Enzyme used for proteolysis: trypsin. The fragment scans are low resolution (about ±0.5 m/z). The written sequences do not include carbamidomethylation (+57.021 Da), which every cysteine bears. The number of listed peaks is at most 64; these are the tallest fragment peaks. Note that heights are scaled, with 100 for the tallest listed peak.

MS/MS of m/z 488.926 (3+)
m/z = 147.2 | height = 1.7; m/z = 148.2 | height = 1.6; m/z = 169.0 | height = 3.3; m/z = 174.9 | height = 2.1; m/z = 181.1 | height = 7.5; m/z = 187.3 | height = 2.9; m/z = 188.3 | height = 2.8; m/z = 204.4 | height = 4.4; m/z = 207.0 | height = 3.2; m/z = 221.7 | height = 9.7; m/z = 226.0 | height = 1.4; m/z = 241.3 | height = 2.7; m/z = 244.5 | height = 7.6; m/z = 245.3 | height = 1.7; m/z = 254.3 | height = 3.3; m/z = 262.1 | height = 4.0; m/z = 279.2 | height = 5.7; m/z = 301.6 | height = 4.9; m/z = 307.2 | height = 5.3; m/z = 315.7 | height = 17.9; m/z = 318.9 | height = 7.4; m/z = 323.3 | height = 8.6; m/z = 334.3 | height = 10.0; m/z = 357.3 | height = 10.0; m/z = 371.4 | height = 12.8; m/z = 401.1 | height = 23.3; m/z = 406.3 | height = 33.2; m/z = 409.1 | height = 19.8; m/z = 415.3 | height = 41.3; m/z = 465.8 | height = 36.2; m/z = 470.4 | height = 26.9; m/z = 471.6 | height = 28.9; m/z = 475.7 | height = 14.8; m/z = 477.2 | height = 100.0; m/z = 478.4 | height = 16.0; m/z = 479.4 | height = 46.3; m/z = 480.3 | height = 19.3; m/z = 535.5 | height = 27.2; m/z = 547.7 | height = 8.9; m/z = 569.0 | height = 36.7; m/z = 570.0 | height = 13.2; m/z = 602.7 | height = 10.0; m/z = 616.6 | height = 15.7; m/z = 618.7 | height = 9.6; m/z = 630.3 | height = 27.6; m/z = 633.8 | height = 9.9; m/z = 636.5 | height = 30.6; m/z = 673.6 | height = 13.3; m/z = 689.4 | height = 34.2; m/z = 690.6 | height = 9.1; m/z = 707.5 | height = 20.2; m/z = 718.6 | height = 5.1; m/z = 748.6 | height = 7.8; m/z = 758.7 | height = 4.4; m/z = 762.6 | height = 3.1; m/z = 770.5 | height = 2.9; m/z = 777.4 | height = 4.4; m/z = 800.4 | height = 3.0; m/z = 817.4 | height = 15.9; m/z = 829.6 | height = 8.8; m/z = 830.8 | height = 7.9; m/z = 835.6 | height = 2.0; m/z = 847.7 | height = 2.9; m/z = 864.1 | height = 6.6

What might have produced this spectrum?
{"SRLICQATGFSPK": 0.99}

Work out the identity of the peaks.
147.2 -> y1, 315.7 -> b5++, 318.9 -> y6++, 357.3 -> b3, 406.3 -> b7-H2O++, 415.3 -> b7++, 465.8 -> b8++, 470.4 -> b4, 535.5 -> y5, 602.7 -> b11-H2O++ or y11-H2O++, 630.3 -> b5, 636.5 -> y6, 689.4 -> y12++, 707.5 -> y7, 829.6 -> b7, 835.6 -> y8

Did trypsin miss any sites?
The chain stayed uncut after R2, which makes 1.

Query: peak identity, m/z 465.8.
Peak m/z 465.8 -> b8++: the first 8 residues (SRLICQAT), charge 2+.

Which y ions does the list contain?
y1, y5, y6, y7, y8 and y12.